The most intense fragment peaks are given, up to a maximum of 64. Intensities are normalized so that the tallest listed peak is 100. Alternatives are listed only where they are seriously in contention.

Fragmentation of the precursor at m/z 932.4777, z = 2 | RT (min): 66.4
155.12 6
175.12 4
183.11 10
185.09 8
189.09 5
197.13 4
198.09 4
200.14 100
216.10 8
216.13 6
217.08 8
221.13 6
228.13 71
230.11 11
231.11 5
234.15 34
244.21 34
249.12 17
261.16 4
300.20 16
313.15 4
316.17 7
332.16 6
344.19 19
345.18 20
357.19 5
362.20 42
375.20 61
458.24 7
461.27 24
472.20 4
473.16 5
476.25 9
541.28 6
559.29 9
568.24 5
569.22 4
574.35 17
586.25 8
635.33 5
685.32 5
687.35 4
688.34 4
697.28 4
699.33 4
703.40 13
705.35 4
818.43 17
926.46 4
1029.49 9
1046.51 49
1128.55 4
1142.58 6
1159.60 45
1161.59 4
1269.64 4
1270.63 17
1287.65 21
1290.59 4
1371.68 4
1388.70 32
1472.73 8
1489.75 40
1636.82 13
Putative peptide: NLFTTQLNNDELVQSK 99%
Mods: none
Theoretical neutral mass: 1862.9374 Da
Precursor error: +1.8 ppm
Protein match: MIF4G domain-containing protein (EHI_006550, C4M0E0)
Position in protein: 183-198
Protein's organism: Entamoeba histolytica
Measured neutral mass: 1862.941 Da
Residues whose order the peaks leave open: N1-L2, L7-D10, S15-K16
Peak labels: {"y2": 234.15, "y3": 362.20, "y4": 461.27, "y5": 574.35, "y6": 703.40, "y10": 1159.60, "y11": 1287.65, "y12": 1388.70, "y13": 1489.75, "y14": 1636.82, "b2": 228.13, "b3": 375.20, "b4": 476.25, "b6": 705.35, "b11": 1290.59, "y2-H2O": 216.13, "y3-H2O": 344.19, "y3-NH3": 345.18, "y11-H2O": 1269.64, "y11-NH3": 1270.63, "y11-H2O++": 635.33, "y12-NH3": 1371.68, "y13-NH3": 1472.73, "b3-H2O": 357.19, "b4-H2O": 458.24, "b5-H2O": 559.29, "b6-H2O": 687.35, "a2": 200.14, "int QS-H2O": 198.09, "int QS": 216.10, "int FT-CO": 221.13, "int TQ": 230.11, "int FT-H2O": 231.11, "int FT": 249.12, "int LF": 261.16, "int NDEL": 472.20, "int NNDE": 473.16}

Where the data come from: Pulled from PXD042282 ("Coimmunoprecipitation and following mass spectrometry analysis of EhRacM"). The sample comes from Entamoeba histolytica HM-1:IMSS. Sample details: strain: HM-1:IMSS; material: trophozoites; genotype: empty vector (pEhEx-HA mock); treatment: DSP crosslinking; medium: BIS medium; extract: anti-HA co-immunoprecipitation eluate. Digestion protease: trypsin. MS used: Orbitrap Fusion Lumos.